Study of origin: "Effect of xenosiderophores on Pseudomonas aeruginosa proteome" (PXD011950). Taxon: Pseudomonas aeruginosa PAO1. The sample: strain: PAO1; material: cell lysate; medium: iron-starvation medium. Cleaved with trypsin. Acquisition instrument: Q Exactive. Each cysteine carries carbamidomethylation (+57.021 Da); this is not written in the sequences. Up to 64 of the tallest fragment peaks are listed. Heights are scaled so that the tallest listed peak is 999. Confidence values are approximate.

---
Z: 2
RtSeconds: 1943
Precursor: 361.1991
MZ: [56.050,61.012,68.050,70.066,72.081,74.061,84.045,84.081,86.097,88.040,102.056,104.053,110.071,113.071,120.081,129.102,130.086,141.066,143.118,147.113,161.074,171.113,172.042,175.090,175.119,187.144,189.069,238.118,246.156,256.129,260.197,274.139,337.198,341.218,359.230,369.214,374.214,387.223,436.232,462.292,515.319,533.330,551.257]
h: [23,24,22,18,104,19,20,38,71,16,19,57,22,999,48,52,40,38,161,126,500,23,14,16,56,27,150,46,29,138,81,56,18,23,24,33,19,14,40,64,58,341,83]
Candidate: GMATTIK
Confidence: 99%
Mods: none
Formula: C30H56N8O10S
Calculated monoisotopic mass: 720.3840 Da
Precursor error: -0.5 ppm
Bonds covered: 4 of 6
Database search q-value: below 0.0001
Neutral mass: 720.384 Da
Fragment annotation:
| m/z | ion |
|---|---|
| 74.061 | immonium T |
| 84.081 | immonium K-NH3 |
| 86.097 | immonium L/I |
| 104.053 | immonium M |
| 129.102 | y1-H2O |
| 130.086 | y1-NH3 |
| 147.113 | y1 |
| 161.074 | a2 |
| 189.069 | b2 |
| 256.129 | int ATT-H2O |
| 260.197 | y2 |
| 274.139 | int ATT |
| 387.223 | int ATTI |
| 462.292 | y4 |
| 515.319 | y5-H2O |
| 533.330 | y5 |